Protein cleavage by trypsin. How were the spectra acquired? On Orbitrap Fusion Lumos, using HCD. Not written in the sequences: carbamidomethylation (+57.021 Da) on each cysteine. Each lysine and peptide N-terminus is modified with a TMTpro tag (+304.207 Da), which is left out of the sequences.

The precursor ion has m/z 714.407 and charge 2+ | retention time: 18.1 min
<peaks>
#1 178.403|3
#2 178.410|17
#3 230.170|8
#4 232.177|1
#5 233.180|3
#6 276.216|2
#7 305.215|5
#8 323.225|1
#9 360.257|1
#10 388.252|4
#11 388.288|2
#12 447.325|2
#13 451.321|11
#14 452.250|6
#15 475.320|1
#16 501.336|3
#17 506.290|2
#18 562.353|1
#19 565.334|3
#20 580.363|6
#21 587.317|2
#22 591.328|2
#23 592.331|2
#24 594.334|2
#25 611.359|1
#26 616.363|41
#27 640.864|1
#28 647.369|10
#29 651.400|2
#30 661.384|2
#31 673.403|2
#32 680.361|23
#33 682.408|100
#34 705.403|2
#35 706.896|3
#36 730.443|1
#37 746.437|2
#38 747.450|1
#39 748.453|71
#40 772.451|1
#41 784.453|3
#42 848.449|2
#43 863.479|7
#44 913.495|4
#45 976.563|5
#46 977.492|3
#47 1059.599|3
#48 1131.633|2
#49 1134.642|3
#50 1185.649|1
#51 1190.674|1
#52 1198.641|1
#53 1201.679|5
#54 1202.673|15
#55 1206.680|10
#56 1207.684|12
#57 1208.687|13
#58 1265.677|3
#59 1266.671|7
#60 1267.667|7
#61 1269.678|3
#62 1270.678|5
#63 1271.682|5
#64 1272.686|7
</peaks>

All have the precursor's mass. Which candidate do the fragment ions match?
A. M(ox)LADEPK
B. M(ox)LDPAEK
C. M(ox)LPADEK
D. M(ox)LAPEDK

Option: B; peptide: M(ox)LDPAEK. How many b and y ions does each candidate match? 6 for A, 11 for B, 8 for C and 6 for D.

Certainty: 99%
Interpreted peaks: {"y1": 451.321, "y2": 580.363, "y3": 651.400, "y4": 748.453, "y5": 863.479, "y6": 976.563, "b1": 452.250, "b2": 565.334, "b3": 680.361, "b5": 848.449, "b6": 977.492, "y2-H2O": 562.353, "y4-H2O": 730.443, "b2-CH4SO": 501.336, "b3-CH4SO": 616.363, "b5-CH4SO": 784.453, "b6-CH4SO": 913.495, "precursor-CH4SO^2": 682.408, "precursor-H2O^2": 705.403, "whole tag": 305.215}